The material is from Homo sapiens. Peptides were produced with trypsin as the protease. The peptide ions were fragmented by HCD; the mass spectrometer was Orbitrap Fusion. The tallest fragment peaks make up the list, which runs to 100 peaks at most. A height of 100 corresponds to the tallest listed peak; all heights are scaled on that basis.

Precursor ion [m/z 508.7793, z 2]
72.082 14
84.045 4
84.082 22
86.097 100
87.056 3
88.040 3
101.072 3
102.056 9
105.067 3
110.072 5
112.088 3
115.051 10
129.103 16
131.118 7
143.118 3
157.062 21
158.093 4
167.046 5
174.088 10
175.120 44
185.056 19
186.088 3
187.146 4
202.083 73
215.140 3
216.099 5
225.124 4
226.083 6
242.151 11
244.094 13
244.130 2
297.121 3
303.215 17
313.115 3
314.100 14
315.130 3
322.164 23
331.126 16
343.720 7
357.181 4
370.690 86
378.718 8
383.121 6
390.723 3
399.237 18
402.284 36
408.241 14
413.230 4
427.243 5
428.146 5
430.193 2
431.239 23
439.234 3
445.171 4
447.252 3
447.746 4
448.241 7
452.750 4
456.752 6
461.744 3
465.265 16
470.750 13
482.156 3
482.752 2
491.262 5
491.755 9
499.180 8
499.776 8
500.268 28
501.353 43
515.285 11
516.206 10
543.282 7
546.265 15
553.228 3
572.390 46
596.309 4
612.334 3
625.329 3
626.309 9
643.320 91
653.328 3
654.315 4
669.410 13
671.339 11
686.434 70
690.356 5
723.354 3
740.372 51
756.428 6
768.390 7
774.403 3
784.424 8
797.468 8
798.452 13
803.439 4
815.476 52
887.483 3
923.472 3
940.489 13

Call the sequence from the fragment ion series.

Precursor m/z = 508.7793, charge = 2+, neutral mass = 1015.544 Da.

From the C-terminus, the y series, with water plus one proton (19.018) as its origin:
y1 175.120: +156.102 = R
y2 303.215: +128.095 = K
y3 402.284: +99.069 = V
y4 501.353: +99.069 = V
y5 572.390: +71.037 = A
y6 686.434: +114.044 = N
y7 815.476: +129.042 = E
Last y ion to MH+: 201.08 = maybe N + S; order not shown

Reading from the N-terminal end, the b series starts at a proton (1.007):
b2 202.083: +201.076 = maybe N + S; order not shown
b3 331.126: +129.043 = E
b4 445.171: +114.045 = N
b5 516.206: +71.035 = A

These steps get as far as [201.076]ENAVVKR, leaving the gaps open.

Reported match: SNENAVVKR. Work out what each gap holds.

201.076: SN, 201.075 by calculation
Its calculated mass is 1015.541 Da, and the precursor gives 1015.544.

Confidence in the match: 99%
Labelled peaks: 175.12 = y1 +R, 303.22 = y2 +K, 402.28 = y3 +V, 501.35 = y4 +V, 572.39 = y5 +A, 686.43 = y6 +N, 343.72 = y6²⁺, 815.48 = y7 +E, 408.24 = y7²⁺, 465.27 = y8²⁺ +N, 202.08 = b2 +SN, 331.13 = b3 +E, 445.17 = b4 +N, 516.21 = b5 +A, 158.09 = y1-NH3, 669.41 = y6-NH3, 797.47 = y7-H2O, 798.45 = y7-NH3, 399.24 = y7-H2O²⁺, 456.75 = y8-NH3²⁺, 185.06 = b2-NH3, 313.12 = b3-H2O, 314.10 = b3-NH3, 428.15 = b4-NH3, 499.18 = b5-NH3, 174.09 = a2, 499.78 = prec-H2O²⁺, 500.27 = prec-NH3²⁺, 186.09 = internal-NA, 216.10 = internal-NE-CO, 226.08 = internal-NE-H2O, 244.09 = internal-NE, 297.12 = internal-ENA-H2O, 315.13 = internal-ENA, 72.08 = Imm-V, 84.05 = Imm-E-H2O, 84.08 = Imm-K-NH3, 87.06 = Imm-N, 102.06 = Imm-E, 112.09 = Imm-R-NH3